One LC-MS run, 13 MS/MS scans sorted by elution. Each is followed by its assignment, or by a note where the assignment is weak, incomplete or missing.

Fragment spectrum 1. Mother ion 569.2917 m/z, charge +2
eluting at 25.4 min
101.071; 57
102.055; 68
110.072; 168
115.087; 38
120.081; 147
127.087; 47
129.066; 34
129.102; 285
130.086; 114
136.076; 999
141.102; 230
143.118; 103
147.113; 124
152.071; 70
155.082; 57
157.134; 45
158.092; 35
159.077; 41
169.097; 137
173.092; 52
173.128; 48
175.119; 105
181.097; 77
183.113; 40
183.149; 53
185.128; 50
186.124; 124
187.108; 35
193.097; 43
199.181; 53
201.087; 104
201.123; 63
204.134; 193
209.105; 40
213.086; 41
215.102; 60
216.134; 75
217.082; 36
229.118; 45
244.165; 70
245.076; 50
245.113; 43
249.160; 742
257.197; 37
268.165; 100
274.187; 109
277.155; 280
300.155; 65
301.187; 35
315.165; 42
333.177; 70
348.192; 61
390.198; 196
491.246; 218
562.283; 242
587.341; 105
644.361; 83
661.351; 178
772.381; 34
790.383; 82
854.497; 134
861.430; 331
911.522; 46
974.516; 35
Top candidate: YLAEVATGE[Carbamidomethyl]K
Chance of being right: 60%
Alternatives: YLAEVATGEK[Carbamidomethyl] - 15%; none of these - 25%
The site of the modification is ambiguous.
Fragment assignments under the best match: 147.11 is y(1)+ | 333.18 is y(2)+ | 390.20 is y(3)+ | 491.25 is y(4)+ | 562.28 is y(5)+ | 661.35 is y(6)+ | 861.43 is y(8)+ | 974.52 is y(9)+ | 277.16 is b(2)+ | 348.19 is b(3)+ | 129.10 is y(1)-H2O+ | 130.09 is y(1)-NH3+ | 315.17 is y(2)-H2O+ | 772.38 is y(7)-H2O+ | 249.16 is a(2)+ | 155.08 is internal-AT-H2O | 157.13 is internal-LA-CO | 159.08 is internal-TG | 173.09 is internal-AT | 185.13 is internal-LA | 201.09 is internal-AE | 201.12 is internal-EV-CO | 229.12 is internal-EV | 300.16 is internal-AEV | 102.06 is imm(E) | 136.08 is imm(Y)

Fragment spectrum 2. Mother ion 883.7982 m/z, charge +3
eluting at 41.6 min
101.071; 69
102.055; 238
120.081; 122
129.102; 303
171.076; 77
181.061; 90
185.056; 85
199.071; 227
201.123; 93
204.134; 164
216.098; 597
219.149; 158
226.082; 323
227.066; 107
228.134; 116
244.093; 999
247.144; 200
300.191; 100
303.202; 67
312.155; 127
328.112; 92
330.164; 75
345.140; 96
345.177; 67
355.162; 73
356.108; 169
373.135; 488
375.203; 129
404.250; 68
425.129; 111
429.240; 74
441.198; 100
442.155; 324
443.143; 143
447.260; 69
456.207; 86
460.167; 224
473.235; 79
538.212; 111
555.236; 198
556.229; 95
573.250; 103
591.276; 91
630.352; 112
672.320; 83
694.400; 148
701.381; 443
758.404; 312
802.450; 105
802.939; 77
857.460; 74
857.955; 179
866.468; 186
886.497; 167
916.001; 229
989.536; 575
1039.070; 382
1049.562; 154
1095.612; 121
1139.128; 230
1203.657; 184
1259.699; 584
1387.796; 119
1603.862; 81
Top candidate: not identified

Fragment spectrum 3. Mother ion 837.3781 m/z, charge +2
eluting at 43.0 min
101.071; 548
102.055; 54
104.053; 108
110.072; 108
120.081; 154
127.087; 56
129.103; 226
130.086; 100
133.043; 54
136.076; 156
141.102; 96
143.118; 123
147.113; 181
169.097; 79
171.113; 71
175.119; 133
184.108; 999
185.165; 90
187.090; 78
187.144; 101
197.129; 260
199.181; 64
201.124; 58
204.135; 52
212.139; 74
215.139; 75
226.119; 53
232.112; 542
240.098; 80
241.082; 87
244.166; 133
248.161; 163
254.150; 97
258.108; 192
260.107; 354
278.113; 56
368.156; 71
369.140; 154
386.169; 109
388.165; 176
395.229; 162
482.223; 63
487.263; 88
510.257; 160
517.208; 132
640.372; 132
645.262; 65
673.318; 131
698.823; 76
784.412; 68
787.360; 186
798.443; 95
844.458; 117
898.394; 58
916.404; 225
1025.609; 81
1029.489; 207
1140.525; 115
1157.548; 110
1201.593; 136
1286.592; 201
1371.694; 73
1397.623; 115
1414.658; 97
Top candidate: [Carbamidomethyl]-AMQEQLENYDFTK
Chance of being right: 65%
Alternatives: AM[Carbamidomethyl]QEQLENYDFTK - 10%; none of these - 25%
The site of the modification is ambiguous.
Fragment assignments under the best match: 147.11 is y(1)+ | 248.16 is y(2)+ | 395.23 is y(3)+ | 510.26 is y(4)+ | 673.32 is y(5)+ | 787.36 is y(6)+ | 916.40 is y(7)+ | 1029.49 is y(8)+ | 1157.55 is y(9)+ | 1286.59 is y(10)+ | 1414.66 is y(11)+ | 260.11 is b(2)+ | 388.17 is b(3)+ | 517.21 is b(4)+ | 645.26 is b(5)+ | 129.10 is y(1)-H2O+ | 130.09 is y(1)-NH3+ | 898.39 is y(7)-H2O+ | 1140.53 is y(9)-NH3+ | 1397.62 is y(11)-NH3+ | 698.82 is y(11)-H2O++ | 101.07 is a(1)+ | 232.11 is a(2)+ | 240.10 is internal-QE-H2O | 258.11 is internal-QE | 278.11 is internal-NY | 368.16 is internal-QEQ-H2O | 386.17 is internal-QEQ | 102.06 is imm(E) | 104.05 is imm(M) | 120.08 is imm(F) | 136.08 is imm(Y)

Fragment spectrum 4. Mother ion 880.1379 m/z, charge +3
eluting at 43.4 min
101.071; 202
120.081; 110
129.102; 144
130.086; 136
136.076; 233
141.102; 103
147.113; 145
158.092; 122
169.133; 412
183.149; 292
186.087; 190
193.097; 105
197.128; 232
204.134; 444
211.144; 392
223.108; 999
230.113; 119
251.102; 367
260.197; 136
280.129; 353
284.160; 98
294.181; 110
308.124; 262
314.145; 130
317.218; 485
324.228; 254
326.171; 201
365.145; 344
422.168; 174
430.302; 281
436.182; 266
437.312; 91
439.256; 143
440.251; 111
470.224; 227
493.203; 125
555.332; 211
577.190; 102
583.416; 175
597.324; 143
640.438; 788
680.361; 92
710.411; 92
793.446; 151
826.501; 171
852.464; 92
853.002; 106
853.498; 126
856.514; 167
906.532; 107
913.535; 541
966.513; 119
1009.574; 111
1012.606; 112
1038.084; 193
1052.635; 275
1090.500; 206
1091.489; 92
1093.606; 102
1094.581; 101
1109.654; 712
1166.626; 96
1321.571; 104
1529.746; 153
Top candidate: no reliable match

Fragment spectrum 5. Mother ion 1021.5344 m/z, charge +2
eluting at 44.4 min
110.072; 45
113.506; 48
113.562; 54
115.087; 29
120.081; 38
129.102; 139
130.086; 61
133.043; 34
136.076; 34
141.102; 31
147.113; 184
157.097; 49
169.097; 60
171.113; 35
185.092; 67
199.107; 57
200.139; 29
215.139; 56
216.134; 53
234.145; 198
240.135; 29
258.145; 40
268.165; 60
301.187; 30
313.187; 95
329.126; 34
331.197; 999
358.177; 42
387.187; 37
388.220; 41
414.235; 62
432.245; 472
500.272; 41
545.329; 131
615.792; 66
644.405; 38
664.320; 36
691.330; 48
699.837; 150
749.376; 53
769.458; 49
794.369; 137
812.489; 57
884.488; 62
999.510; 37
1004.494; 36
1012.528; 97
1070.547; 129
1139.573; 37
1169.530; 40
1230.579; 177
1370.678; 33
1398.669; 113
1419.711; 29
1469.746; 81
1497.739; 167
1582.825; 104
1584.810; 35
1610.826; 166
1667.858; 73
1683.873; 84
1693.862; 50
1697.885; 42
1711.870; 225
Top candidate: GVTEILRDGEC[Carbamidomethyl]PAVITPSK
Chance of being right: 99%
Elemental formula: C87H148N24O30S
Fragment assignments: 147.11 is y(1)+ | 234.15 is y(2)+ | 331.20 is y(3)+ | 432.25 is y(4)+ | 545.33 is y(5)+ | 812.49 is y(8)+ | 157.10 is b(2)+ | 258.15 is b(3)+ | 387.19 is b(4)+ | 500.27 is b(5)+ | 769.46 is b(7)+ | 884.49 is b(8)+ | 1070.55 is b(10)+ | 1230.58 is b(11)+ | 615.79 is b(11)++ | 664.32 is b(12)++ | 1398.67 is b(13)+ | 699.84 is b(13)++ | 1497.74 is b(14)+ | 749.38 is b(14)++ | 1610.83 is b(15)+ | 1711.87 is b(16)+ | 130.09 is y(1)-NH3+ | 216.13 is y(2)-H2O+ | 313.19 is y(3)-H2O+ | 414.24 is y(4)-H2O+ | 240.14 is b(3)-H2O+ | 691.33 is b(13)-NH3++ | 1693.86 is b(16)-H2O+ | 129.10 is a(2)+ | 1370.68 is a(13)+ | 1469.75 is a(14)+ | 1582.83 is a(15)+ | 1683.87 is a(16)+ | 1012.53 is parent-H2O++ | 141.10 is internal-PA-CO | 169.10 is internal-PA | 171.11 is internal-AV | 185.09 is internal-PS | 199.11 is internal-TP | 215.14 is internal-IT | 268.17 is internal-PAV | 329.13 is internal-C[Carbamidomethyl]PA | 133.04 is imm(C(cam))

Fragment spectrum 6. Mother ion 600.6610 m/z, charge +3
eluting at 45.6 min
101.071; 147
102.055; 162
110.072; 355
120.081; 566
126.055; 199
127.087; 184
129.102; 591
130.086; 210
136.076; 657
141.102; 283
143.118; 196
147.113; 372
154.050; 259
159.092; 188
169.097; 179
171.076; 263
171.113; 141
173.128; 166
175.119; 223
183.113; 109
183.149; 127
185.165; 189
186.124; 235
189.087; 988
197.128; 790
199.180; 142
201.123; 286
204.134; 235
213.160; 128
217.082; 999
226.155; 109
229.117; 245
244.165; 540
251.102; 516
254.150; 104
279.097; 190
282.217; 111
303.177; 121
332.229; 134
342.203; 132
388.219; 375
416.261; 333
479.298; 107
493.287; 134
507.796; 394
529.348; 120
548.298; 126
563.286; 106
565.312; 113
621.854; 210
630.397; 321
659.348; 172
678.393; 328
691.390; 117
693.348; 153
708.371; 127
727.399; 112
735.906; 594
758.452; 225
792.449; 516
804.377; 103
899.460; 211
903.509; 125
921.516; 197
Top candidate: SEIDLLDIRHEFK[Carbamidomethyl]K
Chance of being right: 75%
Alternatives: none of these - 25%
Fragment assignments: 147.11 is y(1)+ | 332.23 is y(2)+ | 479.30 is y(3)+ | 507.80 is y(7)++ | 565.31 is y(8)++ | 621.85 is y(9)++ | 678.39 is y(10)++ | 735.91 is y(11)++ | 792.45 is y(12)++ | 217.08 is b(2)+ | 129.10 is y(1)-H2O+ | 130.09 is y(1)-NH3+ | 189.09 is a(2)+ | 342.20 is internal-IDL | 102.06 is imm(E) | 110.07 is imm(H) | 120.08 is imm(F)

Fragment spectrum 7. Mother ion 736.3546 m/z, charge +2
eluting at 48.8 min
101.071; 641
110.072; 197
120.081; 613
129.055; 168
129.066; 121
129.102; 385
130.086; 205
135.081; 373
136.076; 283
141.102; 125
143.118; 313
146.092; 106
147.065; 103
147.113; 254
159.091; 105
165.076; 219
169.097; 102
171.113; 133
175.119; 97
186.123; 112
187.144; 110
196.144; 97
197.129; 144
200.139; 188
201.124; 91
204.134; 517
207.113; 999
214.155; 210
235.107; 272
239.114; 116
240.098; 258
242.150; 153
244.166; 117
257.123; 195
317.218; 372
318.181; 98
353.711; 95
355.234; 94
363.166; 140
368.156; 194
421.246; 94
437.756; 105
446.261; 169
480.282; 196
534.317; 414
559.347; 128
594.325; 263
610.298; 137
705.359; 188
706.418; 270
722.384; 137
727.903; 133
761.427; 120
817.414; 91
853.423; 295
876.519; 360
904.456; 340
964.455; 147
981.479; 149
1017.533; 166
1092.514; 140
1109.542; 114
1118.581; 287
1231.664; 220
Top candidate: no confident match

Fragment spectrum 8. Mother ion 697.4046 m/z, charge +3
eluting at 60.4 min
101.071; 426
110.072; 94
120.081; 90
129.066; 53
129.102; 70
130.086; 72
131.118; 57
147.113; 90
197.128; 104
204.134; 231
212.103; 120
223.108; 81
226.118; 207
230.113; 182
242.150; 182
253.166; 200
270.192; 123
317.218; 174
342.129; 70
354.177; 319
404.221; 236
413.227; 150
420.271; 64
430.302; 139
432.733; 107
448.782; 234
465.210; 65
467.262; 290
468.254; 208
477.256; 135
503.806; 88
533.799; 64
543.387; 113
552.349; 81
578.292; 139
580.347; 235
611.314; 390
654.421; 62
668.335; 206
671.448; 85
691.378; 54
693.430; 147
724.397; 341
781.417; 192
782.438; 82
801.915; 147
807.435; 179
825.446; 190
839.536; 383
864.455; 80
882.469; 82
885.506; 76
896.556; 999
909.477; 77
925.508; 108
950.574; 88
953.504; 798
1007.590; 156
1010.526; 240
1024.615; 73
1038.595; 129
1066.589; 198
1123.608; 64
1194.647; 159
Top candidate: not identified

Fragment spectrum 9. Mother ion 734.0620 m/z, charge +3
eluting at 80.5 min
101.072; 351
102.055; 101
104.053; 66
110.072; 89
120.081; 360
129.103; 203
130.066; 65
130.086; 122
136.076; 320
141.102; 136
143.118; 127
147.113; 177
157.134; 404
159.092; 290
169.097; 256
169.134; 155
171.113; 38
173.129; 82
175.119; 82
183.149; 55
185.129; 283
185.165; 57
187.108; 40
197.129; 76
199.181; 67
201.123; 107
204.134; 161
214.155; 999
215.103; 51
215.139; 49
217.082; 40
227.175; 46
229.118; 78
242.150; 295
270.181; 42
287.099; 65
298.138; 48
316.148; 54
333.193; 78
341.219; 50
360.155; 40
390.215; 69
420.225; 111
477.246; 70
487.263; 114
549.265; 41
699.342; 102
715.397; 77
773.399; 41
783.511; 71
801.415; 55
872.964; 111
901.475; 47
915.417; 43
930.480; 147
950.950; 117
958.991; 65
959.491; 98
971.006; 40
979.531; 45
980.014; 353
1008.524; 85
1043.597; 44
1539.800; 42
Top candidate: [Carbamidomethyl]-AIVDTVDNLLRAEALESWK
Chance of being right: 35%
Alternatives: none of these - 65%
Fragment assignments: 147.11 is y(1)+ | 333.19 is y(2)+ | 420.23 is y(3)+ | 549.27 is y(4)+ | 715.40 is y(12)++ | 872.96 is y(15)++ | 930.48 is y(16)++ | 980.01 is y(17)++ | 242.15 is b(2)+ | 341.22 is b(3)+ | 129.10 is y(1)-H2O+ | 130.09 is y(1)-NH3+ | 971.01 is y(17)-H2O++ | 101.07 is a(1)+ | 214.16 is a(2)+ | 298.14 is internal-VDT-H2O | 316.15 is internal-VDT | 102.06 is imm(E) | 159.09 is imm(W)

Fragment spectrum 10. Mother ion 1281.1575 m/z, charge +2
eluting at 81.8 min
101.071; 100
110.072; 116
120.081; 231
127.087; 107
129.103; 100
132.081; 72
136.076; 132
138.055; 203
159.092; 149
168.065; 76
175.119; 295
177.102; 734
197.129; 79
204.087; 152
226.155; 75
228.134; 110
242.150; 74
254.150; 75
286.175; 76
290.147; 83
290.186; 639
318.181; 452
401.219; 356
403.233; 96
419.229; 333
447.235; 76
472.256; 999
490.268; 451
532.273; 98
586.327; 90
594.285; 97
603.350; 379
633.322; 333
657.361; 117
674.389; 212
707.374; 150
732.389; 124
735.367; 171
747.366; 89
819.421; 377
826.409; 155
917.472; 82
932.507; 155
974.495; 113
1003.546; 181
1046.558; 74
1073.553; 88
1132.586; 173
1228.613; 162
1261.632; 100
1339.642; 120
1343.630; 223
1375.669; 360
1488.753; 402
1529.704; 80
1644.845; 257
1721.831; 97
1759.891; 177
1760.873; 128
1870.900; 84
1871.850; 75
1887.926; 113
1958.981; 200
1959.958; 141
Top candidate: [Carbamidomethyl]-FLTALAQDGVINEEALSVTELDR
Chance of being right: 75%
Alternatives: none of these - 25%
Fragment assignments: 175.12 is y(1)+ | 290.15 is y(2)+ | 403.23 is y(3)+ | 532.27 is y(4)+ | 633.32 is y(5)+ | 732.39 is y(6)+ | 819.42 is y(7)+ | 932.51 is y(8)+ | 1003.55 is y(9)+ | 1132.59 is y(10)+ | 1261.63 is y(11)+ | 1375.67 is y(12)+ | 1488.75 is y(13)+ | 1644.85 is y(15)+ | 1887.93 is y(17)+ | 1958.98 is y(18)+ | 318.18 is b(2)+ | 419.23 is b(3)+ | 490.27 is b(4)+ | 603.35 is b(5)+ | 674.39 is b(6)+ | 917.47 is b(8)+ | 974.50 is b(9)+ | 1073.55 is b(10)+ | 1870.90 is y(17)-NH3+ | 401.22 is b(3)-H2O+ | 472.26 is b(4)-H2O+ | 177.10 is a(1)+ | 290.19 is a(2)+ | 228.13 is internal-IN | 286.18 is internal-LTA | 101.07 is imm(Q) | 120.08 is imm(F)

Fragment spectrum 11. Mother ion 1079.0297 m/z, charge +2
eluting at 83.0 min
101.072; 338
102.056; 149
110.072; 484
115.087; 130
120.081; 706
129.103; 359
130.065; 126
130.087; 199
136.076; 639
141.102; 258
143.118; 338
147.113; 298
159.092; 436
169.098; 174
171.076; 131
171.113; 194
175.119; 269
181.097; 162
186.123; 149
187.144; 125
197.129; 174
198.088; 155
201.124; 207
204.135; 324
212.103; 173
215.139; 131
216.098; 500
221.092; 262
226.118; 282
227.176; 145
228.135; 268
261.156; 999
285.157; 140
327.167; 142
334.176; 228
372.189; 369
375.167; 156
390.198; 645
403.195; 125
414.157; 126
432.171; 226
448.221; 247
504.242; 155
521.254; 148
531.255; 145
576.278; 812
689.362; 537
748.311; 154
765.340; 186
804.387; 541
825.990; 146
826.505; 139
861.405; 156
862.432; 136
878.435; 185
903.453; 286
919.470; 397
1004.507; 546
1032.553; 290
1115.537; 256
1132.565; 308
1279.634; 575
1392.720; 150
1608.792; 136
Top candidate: YGINTTDIFQTVDLWE[Carbamidomethyl]GK
Chance of being right: 60%
Alternatives: YGINTTDIFQTVDLWEGK[Carbamidomethyl] - 10%; none of these - 30%
The site of the modification is ambiguous.
Fragment assignments under the best match: 147.11 is y(1)+ | 204.14 is y(2)+ | 390.20 is y(3)+ | 576.28 is y(4)+ | 689.36 is y(5)+ | 804.39 is y(6)+ | 903.45 is y(7)+ | 1004.51 is y(8)+ | 1132.57 is y(9)+ | 1279.63 is y(10)+ | 1392.72 is y(11)+ | 1608.79 is y(13)+ | 221.09 is b(2)+ | 334.18 is b(3)+ | 448.22 is b(4)+ | 765.34 is b(7)+ | 878.44 is b(8)+ | 129.10 is y(1)-H2O+ | 130.09 is y(1)-NH3+ | 186.12 is y(2)-H2O+ | 372.19 is y(3)-H2O+ | 1115.54 is y(9)-NH3+ | 531.26 is b(5)-H2O+ | 748.31 is b(7)-NH3+ | 861.41 is b(8)-NH3+ | 143.12 is internal-GI-CO | 171.11 is internal-GI | 198.09 is internal-NT-H2O | 201.12 is internal-TV | 216.10 is internal-NT | 228.14 is internal-IN | 285.16 is internal-GIN | 432.17 is internal-NTTD | 504.24 is internal-DIFQ | 101.07 is imm(Q) | 120.08 is imm(F) | 136.08 is imm(Y) | 159.09 is imm(W)

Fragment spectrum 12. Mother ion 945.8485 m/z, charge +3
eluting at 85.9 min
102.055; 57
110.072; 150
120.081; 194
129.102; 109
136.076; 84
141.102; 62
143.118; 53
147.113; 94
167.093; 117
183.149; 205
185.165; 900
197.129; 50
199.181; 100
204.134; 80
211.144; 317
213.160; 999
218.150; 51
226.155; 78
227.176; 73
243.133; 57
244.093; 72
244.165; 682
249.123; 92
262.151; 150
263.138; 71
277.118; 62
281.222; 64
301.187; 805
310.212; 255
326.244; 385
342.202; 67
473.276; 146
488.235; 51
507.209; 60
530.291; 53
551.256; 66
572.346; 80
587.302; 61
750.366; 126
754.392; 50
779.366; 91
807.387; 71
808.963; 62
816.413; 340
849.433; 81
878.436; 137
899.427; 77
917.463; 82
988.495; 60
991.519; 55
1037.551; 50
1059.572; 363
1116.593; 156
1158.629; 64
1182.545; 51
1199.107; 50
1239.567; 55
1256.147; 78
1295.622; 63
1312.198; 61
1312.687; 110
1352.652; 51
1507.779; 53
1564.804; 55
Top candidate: IVLLDESFH[Carbamidomethyl]PLNELVPLVYVEDPK
Chance of being right: 30%
Alternatives: IVLLDESFHPLNE[Carbamidomethyl]LVPLVYVEDPK - 15%; IVLLDE[Carbamidomethyl]SFHPLNELVPLVYVEDPK - 10%; IVLLD[Carbamidomethyl]ESFHPLNELVPLVYVEDPK - 10%; none of these - 35%
The site of the modification is ambiguous.
Fragment assignments under the best match: 147.11 is y(1)+ | 244.17 is y(2)+ | 488.24 is y(4)+ | 587.30 is y(5)+ | 750.37 is y(6)+ | 849.43 is y(7)+ | 1059.57 is y(9)+ | 530.29 is y(9)++ | 1199.11 is y(20)++ | 1312.20 is y(22)++ | 213.16 is b(2)+ | 326.24 is b(3)+ | 1564.80 is b(13)+ | 129.10 is y(1)-H2O+ | 226.16 is y(2)-H2O+ | 1116.59 is b(19)-NH3++ | 185.17 is a(2)+ | 183.15 is internal-PL-CO | 197.13 is internal-VP | 199.18 is internal-LL-CO | 211.14 is internal-PL | 227.18 is internal-LL | 243.13 is internal-EL | 244.09 is internal-NE | 263.14 is internal-VY | 310.21 is internal-LVP | 342.20 is internal-LLD | 473.28 is internal-PLVY | 507.21 is internal-YVED | 572.35 is internal-PLVYV | 102.06 is imm(E) | 110.07 is imm(H) | 120.08 is imm(F) | 136.08 is imm(Y)

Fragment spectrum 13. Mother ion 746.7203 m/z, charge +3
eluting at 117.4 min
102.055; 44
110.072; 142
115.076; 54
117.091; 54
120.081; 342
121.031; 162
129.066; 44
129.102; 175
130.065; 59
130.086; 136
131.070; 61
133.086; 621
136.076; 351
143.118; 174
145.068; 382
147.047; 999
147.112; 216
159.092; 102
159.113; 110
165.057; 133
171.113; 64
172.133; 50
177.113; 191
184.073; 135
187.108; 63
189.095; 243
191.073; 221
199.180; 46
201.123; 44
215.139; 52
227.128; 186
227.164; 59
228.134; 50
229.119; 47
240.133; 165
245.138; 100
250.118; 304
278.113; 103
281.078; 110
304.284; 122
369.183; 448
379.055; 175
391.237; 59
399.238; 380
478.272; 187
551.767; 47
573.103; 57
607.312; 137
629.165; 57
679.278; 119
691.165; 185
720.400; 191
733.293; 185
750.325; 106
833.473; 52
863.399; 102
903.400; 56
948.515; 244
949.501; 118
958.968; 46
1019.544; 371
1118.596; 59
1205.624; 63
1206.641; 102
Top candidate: [Carbamidomethyl]-GYTNWAIGLSVADLIESMLK
Chance of being right: 55%
Alternatives: none of these - 45%
Fragment assignments: 147.11 is y(1)+ | 391.24 is y(3)+ | 478.27 is y(4)+ | 607.31 is y(5)+ | 720.40 is y(6)+ | 833.47 is y(7)+ | 948.52 is y(8)+ | 1019.54 is y(9)+ | 1118.60 is y(10)+ | 1205.62 is y(11)+ | 278.11 is b(2)+ | 679.28 is b(5)+ | 750.33 is b(6)+ | 863.40 is b(7)+ | 129.10 is y(1)-H2O+ | 130.09 is y(1)-NH3+ | 733.29 is b(6)-NH3+ | 903.40 is b(8)-NH3+ | 250.12 is a(2)+ | 102.06 is imm(E) | 136.08 is imm(Y) | 159.09 is imm(W)

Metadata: Species listed for the study: Homo sapiens and Mus musculus. Sample details: strain: 4T1 (breast cancer cell line); material: exosomes from cell culture supernatant; extract: sequential ultracentrifugation, tryptic digest. The protease here was trypsin. The technique used to fragment the peptides was HCD.